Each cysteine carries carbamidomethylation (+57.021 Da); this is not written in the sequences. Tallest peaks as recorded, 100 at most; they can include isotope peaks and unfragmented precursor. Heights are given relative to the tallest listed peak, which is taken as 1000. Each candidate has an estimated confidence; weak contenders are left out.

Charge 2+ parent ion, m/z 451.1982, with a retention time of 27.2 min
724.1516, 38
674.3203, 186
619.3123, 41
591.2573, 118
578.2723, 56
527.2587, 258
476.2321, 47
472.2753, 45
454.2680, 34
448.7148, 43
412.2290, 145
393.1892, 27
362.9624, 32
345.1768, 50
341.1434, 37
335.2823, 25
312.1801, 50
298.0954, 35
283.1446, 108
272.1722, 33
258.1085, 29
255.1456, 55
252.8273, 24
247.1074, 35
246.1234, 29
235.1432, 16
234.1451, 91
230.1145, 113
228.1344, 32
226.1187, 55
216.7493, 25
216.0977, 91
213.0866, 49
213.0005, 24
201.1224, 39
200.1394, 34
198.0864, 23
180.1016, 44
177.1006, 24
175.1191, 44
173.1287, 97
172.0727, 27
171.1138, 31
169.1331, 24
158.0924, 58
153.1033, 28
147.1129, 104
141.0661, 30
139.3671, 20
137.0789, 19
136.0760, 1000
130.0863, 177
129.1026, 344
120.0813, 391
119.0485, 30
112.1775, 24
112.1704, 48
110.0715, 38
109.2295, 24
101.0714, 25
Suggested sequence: YFDGM(+15.99)PR (prob. 95%)
PTMs: oxidation on M5
Molecular formula: C40H56N10O12S
Precursor mass error: +2.1 ppm
Bond coverage: 4 of 6
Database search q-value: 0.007
Source protein: Flagellar filament outer layer protein FlaA (TPE_2527, S6A958)
Residues: 32-38
Precursor neutral mass: 900.382 Da
Order taken from the database: Y1-F2, G4-M5
Matched peaks:
mz,ion
175.1191,y1
272.1722,y2
476.2321,y4
591.2573,y5
158.0924,y1-NH3
255.1456,y2-NH3
412.2290,y4-CH4SO
527.2587,y5-CH4SO
283.1446,a2
120.0813,imm. F
136.0760,imm. Y
137.0789,imm. Y M+1

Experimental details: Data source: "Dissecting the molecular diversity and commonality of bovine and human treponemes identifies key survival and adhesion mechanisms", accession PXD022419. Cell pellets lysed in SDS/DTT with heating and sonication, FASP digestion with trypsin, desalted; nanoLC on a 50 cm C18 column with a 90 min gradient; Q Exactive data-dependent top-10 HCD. Sample conditions: organism: Treponema pedis; material: cell pellet. The digestion used trypsin. The mass spectrometer used for acquisition was Q Exactive.